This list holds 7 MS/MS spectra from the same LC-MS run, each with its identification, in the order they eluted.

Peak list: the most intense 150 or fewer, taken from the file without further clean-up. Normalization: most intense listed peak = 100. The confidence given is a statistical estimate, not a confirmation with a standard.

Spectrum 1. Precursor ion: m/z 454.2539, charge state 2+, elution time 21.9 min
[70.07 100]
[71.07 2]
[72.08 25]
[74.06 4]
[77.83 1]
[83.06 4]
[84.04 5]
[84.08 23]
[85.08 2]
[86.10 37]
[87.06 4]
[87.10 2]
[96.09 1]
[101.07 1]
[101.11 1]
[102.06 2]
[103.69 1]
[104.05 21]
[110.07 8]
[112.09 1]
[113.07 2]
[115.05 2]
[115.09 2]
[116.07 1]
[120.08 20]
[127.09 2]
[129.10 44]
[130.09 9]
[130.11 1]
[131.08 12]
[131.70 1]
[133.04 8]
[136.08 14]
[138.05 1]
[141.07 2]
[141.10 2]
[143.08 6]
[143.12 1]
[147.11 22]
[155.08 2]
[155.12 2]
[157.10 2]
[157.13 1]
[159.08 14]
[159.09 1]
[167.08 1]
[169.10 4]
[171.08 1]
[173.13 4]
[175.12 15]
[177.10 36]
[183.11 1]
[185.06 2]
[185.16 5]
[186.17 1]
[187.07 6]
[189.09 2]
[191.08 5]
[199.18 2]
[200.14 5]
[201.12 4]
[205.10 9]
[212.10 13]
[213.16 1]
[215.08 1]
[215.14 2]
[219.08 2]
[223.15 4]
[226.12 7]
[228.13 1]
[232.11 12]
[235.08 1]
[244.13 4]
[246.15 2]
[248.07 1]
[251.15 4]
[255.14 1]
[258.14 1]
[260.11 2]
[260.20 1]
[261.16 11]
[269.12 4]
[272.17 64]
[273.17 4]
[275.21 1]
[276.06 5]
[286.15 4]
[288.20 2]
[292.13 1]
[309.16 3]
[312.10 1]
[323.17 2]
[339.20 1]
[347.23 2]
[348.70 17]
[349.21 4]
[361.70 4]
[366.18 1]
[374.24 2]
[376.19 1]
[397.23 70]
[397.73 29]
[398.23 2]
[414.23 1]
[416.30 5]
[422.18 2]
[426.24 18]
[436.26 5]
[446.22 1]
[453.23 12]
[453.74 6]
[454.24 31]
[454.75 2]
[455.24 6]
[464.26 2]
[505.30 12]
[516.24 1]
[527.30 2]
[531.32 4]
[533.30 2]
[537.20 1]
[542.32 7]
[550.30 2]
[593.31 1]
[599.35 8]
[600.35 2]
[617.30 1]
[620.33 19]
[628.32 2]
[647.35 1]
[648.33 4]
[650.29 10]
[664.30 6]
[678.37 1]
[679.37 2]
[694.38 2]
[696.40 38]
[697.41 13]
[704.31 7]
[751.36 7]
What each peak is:
70.07  Imm-P
71.07  Imm-P iso1
84.08  Imm-K-17
85.08  Imm-K-17 iso1
86.10  Imm-L/I
87.06  a2
87.10  Imm-L/I iso1
101.11  Imm-K
115.05  b2
129.10  y1-18
130.09  y1-17
130.11  y1-18 iso1
147.11  y1
212.10  b3
226.12  int GPA
244.13  y2-17
261.16  y2
309.16  b4
323.17  int PGPA
348.70  y7^2
349.21  y7^2 iso1
366.18  b5
374.24  y3
397.23  y8^2
397.73  y8^2 iso1
398.23  y8^2 iso2
436.26  int PGPAL
533.30  int PPGPAL
542.32  y5
550.30  int PGPALN
599.35  y6
600.35  y6 iso1
647.35  b8
679.37  y7-17
696.40  y7
697.41  y7 iso1
ID: GGPPGPALNK
Estimated probability: 99%
Chemical formula: C40H66N12O12
Error: +1.0 ppm
Matched intensity: 46%
Bond coverage: 7 of 9
Protein: Eukaryotic translation initiation factor 3 subunit A (100116055, A0A7M7GFH7)
Residues: 901-910

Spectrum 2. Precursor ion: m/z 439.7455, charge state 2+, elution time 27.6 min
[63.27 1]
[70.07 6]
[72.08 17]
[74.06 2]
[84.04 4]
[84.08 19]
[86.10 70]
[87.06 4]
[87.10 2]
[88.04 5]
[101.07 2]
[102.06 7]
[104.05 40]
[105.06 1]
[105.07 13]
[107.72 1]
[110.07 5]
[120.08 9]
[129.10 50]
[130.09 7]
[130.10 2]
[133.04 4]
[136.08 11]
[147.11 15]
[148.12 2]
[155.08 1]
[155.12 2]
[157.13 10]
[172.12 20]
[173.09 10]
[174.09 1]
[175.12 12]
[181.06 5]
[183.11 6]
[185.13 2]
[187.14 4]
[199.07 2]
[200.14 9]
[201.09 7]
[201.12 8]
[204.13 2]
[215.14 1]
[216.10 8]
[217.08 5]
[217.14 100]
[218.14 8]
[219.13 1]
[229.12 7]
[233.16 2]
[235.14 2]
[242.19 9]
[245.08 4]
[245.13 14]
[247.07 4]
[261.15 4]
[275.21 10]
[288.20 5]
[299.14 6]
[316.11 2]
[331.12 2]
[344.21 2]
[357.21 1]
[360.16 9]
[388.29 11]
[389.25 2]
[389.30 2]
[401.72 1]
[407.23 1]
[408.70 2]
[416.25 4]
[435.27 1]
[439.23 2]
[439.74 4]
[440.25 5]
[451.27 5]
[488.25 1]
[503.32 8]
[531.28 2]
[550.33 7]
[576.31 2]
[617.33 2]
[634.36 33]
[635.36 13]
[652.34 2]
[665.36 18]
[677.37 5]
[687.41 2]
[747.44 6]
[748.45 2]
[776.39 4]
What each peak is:
84.08  Imm-K-17
86.10  Imm-L/I
87.10  Imm-L/I iso1
88.04  Imm-D
104.05  Imm-M
129.10  y1-18
130.09  y1-17
130.10  y1-18 iso1
147.11  y1
148.12  y1 iso1
201.12  int DI-28
217.14  a2
218.14  a2 iso1
229.12  int DI
242.19  int IK
245.13  b2
247.07  int MD
275.21  y2
357.21  int DIK
360.16  int IMD
388.29  y3
389.30  y3 iso1
439.74  precursor^2
503.32  y4
617.33  y5-17
634.36  y5
635.36  y5 iso1
747.44  y6
748.45  y6 iso1
ID: MIMDIKK
Estimated probability: 99%
Chemical formula: C38H71N9O10S2
Error: -0.1 ppm
Matched intensity: 61%
Bond coverage: 6 of 6
Protein: ATP synthase subunit b (100124008, A0A7M6UW33)
Residues: 154-160

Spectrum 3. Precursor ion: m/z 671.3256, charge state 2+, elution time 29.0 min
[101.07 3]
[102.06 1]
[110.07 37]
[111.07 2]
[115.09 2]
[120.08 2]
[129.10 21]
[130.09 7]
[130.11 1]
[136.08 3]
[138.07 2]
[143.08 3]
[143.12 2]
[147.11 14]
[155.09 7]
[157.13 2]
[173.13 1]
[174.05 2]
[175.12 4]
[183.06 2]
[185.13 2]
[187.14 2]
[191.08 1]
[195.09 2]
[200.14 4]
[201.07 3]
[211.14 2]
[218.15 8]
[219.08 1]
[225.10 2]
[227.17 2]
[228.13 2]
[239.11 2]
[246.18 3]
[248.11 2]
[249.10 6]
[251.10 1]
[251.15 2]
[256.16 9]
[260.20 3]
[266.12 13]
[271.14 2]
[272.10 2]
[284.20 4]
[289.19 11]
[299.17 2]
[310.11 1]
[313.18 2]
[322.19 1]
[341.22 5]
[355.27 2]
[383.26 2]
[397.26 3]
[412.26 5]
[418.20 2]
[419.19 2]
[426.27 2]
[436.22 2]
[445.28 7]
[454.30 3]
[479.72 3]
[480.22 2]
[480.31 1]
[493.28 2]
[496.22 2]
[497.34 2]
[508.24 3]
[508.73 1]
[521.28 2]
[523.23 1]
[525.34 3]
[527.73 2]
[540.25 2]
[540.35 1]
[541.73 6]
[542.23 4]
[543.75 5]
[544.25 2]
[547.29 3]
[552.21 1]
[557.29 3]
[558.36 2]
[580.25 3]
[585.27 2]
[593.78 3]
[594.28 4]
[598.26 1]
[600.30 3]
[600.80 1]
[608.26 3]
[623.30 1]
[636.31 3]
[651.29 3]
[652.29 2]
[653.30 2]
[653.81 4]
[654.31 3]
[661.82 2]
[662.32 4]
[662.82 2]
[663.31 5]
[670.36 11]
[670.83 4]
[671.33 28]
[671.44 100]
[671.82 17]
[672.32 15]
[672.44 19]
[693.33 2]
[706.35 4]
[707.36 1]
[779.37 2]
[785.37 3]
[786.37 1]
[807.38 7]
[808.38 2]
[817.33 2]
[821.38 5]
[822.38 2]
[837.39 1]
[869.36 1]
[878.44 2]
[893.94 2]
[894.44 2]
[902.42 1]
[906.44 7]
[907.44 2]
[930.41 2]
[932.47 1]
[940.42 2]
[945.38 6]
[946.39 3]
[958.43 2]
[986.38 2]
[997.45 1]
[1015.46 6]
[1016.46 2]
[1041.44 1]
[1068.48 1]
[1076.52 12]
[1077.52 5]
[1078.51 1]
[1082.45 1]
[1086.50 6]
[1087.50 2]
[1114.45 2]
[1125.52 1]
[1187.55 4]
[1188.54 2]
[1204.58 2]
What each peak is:
101.07  Imm-Q
110.07  Imm-H
111.07  Imm-H iso1
120.08  Imm-F
129.10  y1-18
130.09  y1-17
130.11  y1-18 iso1
147.11  y1
248.11  b2-18
249.10  b2-17
260.20  y2
266.12  b2
397.26  y3
540.25  y4-17
541.73  b9^2
542.23  b9^2 iso1
557.29  y4
593.78  y10-18^2
594.28  y10-17^2
598.26  b10^2
662.32  precursor-18^2
671.33  precursor^2
671.82  precursor^2 iso1
672.32  precursor^2 iso2
932.47  y7
945.38  b8
946.39  b8 iso1
1076.52  y9
1077.52  y9 iso1
1082.45  b9
1187.55  y10-17
1188.54  y10-17 iso1
1204.58  y10
ID: HQGSFDIC(+57.02)HIK
Estimated probability: 90%
Chemical formula: C58H88N18O17S
Error: +5.3 ppm
Matched intensity: 36%
Bond coverage: 7 of 10
Protein: 40S ribosomal protein S4 (100115802, A0A7M7G1B5)
Residues: 201-211

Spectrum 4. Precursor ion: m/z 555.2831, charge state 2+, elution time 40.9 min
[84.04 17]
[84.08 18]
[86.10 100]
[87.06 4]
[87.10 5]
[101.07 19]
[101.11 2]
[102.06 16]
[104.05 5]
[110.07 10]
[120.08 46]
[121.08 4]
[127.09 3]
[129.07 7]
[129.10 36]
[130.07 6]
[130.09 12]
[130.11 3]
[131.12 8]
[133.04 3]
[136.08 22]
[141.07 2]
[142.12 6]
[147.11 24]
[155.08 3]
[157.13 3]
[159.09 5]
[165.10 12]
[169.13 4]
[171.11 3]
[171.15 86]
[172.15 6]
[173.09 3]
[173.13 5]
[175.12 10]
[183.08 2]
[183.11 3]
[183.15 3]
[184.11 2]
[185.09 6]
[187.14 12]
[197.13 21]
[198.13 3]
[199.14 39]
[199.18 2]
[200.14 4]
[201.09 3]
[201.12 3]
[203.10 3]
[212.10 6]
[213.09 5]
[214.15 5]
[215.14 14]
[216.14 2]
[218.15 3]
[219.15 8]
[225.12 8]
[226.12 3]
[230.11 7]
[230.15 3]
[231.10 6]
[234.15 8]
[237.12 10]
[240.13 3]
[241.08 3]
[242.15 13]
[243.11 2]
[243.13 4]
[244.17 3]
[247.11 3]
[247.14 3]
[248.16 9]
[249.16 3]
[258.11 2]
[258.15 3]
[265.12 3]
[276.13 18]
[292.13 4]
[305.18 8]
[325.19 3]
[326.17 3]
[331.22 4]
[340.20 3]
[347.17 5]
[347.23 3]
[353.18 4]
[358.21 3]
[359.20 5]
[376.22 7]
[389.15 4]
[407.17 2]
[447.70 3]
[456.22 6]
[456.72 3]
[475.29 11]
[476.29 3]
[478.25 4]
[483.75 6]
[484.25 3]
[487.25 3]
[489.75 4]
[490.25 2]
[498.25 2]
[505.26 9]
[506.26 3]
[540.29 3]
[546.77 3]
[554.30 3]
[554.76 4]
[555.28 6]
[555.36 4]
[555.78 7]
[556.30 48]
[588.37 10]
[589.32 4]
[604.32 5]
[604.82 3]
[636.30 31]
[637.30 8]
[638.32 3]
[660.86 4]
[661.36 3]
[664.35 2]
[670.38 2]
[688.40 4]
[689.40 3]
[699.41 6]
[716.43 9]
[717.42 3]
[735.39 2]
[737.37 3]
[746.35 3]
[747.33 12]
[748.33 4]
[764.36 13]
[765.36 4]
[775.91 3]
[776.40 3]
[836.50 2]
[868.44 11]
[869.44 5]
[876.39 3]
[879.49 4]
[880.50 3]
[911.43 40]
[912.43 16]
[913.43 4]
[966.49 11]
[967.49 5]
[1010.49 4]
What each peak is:
84.04  Imm-E-18
84.08  Imm-K-17
101.07  Imm-Q
101.11  Imm-K
102.06  Imm-E
104.05  Imm-M
120.08  Imm-F
121.08  Imm-F iso1
129.10  y1-18
130.09  y1-17
130.11  y1-18 iso1
147.11  y1
171.15  a2
172.15  a2 iso1
199.14  b2
230.15  y2-18
248.16  y2
358.21  y3-18
359.20  y3-17
376.22  y3
389.15  int QME
407.17  int FQM
447.70  y7-17^2
456.22  y7^2
456.72  y7^2 iso1
487.25  y4-18
505.26  y4
506.26  y4 iso1
546.77  precursor-17^2
636.30  y5
637.30  y5 iso1
746.35  y6-18
747.33  y6-17
748.33  y6-17 iso1
764.36  y6
765.36  y6 iso1
911.43  y7
912.43  y7 iso1
913.43  y7 iso2
1010.49  y8
ID: VVFQMEQTK
Estimated probability: 90%
Chemical formula: C49H80N12O15S
Error: -6.3 ppm
Matched intensity: 43%
Bond coverage: 8 of 8
Apparently also in the isolation window: GATYQIGISAK, 2+, precursor 554.81. Ions: b2 129.07, y2 218.15, b3 230.11, y3 305.18, y5 475.29, y6 588.37, y7 716.43, y8 879.49

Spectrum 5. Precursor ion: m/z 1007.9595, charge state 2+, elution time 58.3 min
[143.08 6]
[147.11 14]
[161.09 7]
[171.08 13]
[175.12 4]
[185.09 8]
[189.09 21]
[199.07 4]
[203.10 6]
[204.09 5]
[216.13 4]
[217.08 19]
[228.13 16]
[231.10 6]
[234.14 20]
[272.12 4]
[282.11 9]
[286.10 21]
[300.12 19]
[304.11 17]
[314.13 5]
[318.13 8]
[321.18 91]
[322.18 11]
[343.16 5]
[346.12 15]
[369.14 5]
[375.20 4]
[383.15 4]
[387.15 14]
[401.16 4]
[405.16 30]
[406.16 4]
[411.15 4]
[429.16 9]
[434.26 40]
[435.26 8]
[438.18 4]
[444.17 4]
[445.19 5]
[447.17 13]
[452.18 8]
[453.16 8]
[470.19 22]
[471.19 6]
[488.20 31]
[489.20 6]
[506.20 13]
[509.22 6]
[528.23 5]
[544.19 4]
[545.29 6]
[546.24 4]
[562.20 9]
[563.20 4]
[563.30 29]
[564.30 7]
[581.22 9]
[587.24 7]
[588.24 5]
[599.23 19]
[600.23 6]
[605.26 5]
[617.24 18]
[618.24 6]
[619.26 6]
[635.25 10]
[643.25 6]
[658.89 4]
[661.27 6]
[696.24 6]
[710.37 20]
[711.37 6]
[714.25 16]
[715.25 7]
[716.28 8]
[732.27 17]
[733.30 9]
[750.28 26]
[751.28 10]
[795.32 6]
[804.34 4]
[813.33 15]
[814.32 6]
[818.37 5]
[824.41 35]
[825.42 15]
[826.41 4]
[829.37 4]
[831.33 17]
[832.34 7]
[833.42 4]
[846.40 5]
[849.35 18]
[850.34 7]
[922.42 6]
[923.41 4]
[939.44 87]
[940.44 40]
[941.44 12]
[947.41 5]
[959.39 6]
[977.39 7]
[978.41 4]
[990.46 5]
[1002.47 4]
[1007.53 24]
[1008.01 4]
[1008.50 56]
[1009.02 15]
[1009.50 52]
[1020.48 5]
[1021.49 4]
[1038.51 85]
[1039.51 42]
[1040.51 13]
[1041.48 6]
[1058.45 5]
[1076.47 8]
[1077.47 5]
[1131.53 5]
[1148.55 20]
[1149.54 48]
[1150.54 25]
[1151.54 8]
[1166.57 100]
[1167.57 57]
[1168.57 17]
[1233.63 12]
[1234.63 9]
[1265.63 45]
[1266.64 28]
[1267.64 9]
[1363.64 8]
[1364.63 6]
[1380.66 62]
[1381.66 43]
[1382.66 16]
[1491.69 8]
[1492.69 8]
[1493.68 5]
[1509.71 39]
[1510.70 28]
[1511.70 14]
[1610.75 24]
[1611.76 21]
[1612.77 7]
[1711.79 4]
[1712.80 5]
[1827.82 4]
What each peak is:
147.11  y1
161.09  a2
171.08  b2-18
185.09  int TT-18
189.09  b2
199.07  int TD-18
203.10  int TT
216.13  y2-18
217.08  int TD
228.13  int VQ
231.10  int TE
234.14  y2
286.10  b3-18
300.12  int TDT-18
304.11  b3
318.13  int TDT
321.18  y3
322.18  y3 iso1
343.16  int DVQ
346.12  int TED
387.15  b4-18
405.16  b4
406.16  b4 iso1
434.26  y4
435.26  y4 iso1
447.17  int DTTE
488.20  b5-18
489.20  b5-18 iso1
563.30  y5
564.30  y5 iso1
617.24  b6-18
618.24  b6-18 iso1
635.25  b6
710.37  y6
711.37  y6 iso1
732.27  b7-18
750.28  b7
751.28  b7 iso1
824.41  y7
825.42  y7 iso1
831.33  b8-18
832.34  b8-18 iso1
849.35  b8
922.42  y8-17
939.44  y8
940.44  y8 iso1
959.39  b9-18
1038.51  y9
1039.51  y9 iso1
1040.51  y9 iso2
1058.45  b10-18
1076.47  b10
1077.47  b10 iso1
1148.55  y10-18
1149.54  y10-17
1150.54  y10-17 iso1
1151.54  y10-17 iso2
1166.57  y10
1167.57  y10 iso1
1168.57  y10 iso2
1265.63  y11
1266.64  y11 iso1
1267.64  y11 iso2
1363.64  y12-17
1380.66  y12
1381.66  y12 iso1
1382.66  y12 iso2
1491.69  y13-18
1492.69  y13-18 iso1
1509.71  y13
1510.70  y13 iso1
1511.70  y13 iso2
1610.75  y14
1611.76  y14 iso1
1612.77  y14 iso2
1711.79  y15
1712.80  y15 iso1
ID: STDTTEDVQVDNFEISSK
Estimated probability: 99%
Chemical formula: C83H131N21O37
Error: +1.5 ppm
Matched intensity: 73%
Bond coverage: 16 of 17

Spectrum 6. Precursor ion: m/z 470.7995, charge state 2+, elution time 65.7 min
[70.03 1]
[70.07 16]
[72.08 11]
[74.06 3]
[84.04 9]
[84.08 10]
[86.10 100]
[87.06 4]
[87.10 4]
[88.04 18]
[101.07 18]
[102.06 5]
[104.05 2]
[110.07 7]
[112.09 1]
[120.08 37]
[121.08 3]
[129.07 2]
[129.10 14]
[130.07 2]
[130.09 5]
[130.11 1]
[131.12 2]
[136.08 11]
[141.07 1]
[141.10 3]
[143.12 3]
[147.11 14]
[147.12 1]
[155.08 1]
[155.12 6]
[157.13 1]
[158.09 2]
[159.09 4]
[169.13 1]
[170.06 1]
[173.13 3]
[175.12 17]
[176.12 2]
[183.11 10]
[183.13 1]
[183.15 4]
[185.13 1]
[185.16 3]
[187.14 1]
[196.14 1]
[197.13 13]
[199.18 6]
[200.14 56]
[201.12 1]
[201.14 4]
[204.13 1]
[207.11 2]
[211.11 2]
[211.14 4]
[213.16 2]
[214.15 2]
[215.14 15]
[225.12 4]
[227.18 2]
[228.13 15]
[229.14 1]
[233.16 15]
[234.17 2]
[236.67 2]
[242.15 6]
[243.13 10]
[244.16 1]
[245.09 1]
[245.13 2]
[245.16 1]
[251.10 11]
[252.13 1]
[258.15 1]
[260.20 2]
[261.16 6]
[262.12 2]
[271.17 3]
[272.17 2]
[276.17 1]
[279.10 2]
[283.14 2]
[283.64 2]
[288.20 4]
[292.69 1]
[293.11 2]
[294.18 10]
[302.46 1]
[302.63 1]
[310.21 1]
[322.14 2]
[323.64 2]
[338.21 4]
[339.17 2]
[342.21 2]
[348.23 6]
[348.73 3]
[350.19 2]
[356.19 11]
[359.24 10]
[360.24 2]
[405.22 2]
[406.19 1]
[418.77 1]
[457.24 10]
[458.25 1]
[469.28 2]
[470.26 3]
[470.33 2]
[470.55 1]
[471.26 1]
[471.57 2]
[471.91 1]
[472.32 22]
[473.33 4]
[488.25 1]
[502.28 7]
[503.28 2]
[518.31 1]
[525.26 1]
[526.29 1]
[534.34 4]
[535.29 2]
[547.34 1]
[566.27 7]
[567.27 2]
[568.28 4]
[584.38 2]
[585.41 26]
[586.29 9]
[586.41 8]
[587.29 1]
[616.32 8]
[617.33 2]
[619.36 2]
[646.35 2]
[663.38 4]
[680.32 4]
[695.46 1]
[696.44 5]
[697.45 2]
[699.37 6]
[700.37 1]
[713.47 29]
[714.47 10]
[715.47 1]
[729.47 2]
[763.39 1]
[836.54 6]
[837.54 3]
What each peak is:
84.04  Imm-Q-17
86.10  Imm-L/I
87.06  a1
87.10  Imm-L/I iso1
101.07  Imm-Q
112.09  Imm-R-17
158.09  y1-17
175.12  y1
176.12  y1 iso1
200.14  a2
201.14  a2 iso1
211.11  b2-17
228.13  b2
229.14  b2 iso1
236.67  y4^2
271.17  y2-17
288.20  y2
339.17  b3-17
342.21  y3-17
356.19  b3
359.24  y3
360.24  y3 iso1
585.41  y5
586.41  y5 iso1
696.44  y6-17
697.45  y6-17 iso1
713.47  y6
714.47  y6 iso1
715.47  y6 iso2
ID: NLQILALR
Estimated probability: 99%
Chemical formula: C42H77N13O11
Error: -2.2 ppm
Matched intensity: 41%
Bond coverage: 6 of 7
Protein: Ras suppressor protein 1 (100121535, A0A7M7G6H9)
Residues: 173-180

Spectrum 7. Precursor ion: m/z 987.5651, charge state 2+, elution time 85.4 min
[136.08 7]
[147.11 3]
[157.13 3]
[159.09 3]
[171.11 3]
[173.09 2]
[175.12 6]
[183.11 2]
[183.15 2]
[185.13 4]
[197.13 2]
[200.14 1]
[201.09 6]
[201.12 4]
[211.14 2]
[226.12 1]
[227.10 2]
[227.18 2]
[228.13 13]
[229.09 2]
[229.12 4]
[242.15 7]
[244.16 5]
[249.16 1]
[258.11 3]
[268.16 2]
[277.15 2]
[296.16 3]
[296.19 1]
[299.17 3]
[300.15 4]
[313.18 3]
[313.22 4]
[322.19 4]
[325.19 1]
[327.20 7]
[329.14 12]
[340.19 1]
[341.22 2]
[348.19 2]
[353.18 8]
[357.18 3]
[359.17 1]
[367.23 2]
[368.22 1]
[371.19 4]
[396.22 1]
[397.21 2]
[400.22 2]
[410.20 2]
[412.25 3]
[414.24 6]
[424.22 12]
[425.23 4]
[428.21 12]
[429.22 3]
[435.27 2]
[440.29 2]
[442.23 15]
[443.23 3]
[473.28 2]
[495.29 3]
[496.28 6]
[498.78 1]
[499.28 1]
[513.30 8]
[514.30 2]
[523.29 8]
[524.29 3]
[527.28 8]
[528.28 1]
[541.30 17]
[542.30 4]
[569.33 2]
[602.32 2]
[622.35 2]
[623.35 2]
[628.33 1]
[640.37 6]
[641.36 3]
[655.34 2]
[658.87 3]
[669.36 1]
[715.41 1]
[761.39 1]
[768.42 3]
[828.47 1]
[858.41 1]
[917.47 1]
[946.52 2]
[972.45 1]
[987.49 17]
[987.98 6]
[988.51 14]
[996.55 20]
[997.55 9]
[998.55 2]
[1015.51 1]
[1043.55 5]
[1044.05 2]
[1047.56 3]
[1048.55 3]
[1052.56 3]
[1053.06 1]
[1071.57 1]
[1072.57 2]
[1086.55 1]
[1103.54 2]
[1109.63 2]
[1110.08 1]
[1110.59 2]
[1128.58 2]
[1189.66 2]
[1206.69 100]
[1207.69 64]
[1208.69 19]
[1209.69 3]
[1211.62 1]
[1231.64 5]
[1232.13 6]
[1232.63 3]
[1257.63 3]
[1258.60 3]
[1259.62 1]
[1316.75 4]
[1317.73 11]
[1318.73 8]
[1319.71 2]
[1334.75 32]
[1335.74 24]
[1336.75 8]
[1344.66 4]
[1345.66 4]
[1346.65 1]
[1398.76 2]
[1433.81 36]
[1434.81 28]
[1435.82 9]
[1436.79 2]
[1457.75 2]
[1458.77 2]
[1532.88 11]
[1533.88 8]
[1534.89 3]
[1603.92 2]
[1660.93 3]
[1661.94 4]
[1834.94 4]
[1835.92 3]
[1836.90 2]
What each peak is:
136.08  Imm-Y
157.13  int AI-28
171.11  int IG
173.09  a2
175.12  y1
183.15  int PL-28
185.13  int AI
200.14  int VQ-28
201.09  b2
211.14  int PL
226.12  int QP
227.18  int LI
228.13  int VQ
242.15  int AIG
249.16  int YL-28
277.15  int YL
296.16  b3-18
313.18  int AIGA
322.19  y2
325.19  int VQP
327.20  int VVQ
341.22  int IGAV
353.18  b4-18
371.19  b4
414.24  a5
424.22  b5-18
435.27  y3
442.23  b5
443.23  b5 iso1
496.28  int PLPTS
513.30  a6
514.30  a6 iso1
523.29  b6-18
524.29  b6-18 iso1
541.30  b6
542.30  b6 iso1
622.35  b7-18
640.37  b7
641.36  b7 iso1
658.87  y11-18^2
768.42  b8
996.55  y8
997.55  y8 iso1
998.55  y8 iso2
1109.63  y9
1189.66  y10-17
1206.69  y10
1207.69  y10 iso1
1208.69  y10 iso2
1209.69  y10 iso3
1316.75  y11-18
1317.73  y11-17
1318.73  y11-17 iso1
1334.75  y11
1335.74  y11 iso1
1336.75  y11 iso2
1433.81  y12
1434.81  y12 iso1
1435.82  y12 iso2
1532.88  y13
1533.88  y13 iso1
1534.89  y13 iso2
1603.92  y14
1660.93  y15
1661.94  y15 iso1
ID: EAIGAVVQPLPTSYLIFR
Estimated probability: 90%
Chemical formula: C93H148N22O25
Error: +8.6 ppm
Matched intensity: 71%
Bond coverage: 12 of 17
Protein: Oxysterol-binding protein (A0A7M7H4X3)
Residues: 236-253

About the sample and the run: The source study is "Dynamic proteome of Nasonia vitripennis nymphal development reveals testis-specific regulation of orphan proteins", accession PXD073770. The biological source of the sample is Nasonia vitripennis. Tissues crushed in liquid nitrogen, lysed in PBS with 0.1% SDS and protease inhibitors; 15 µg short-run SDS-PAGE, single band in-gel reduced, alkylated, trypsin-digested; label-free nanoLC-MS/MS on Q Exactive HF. Digestion protease: trypsin. Instrument = Q Exactive HF.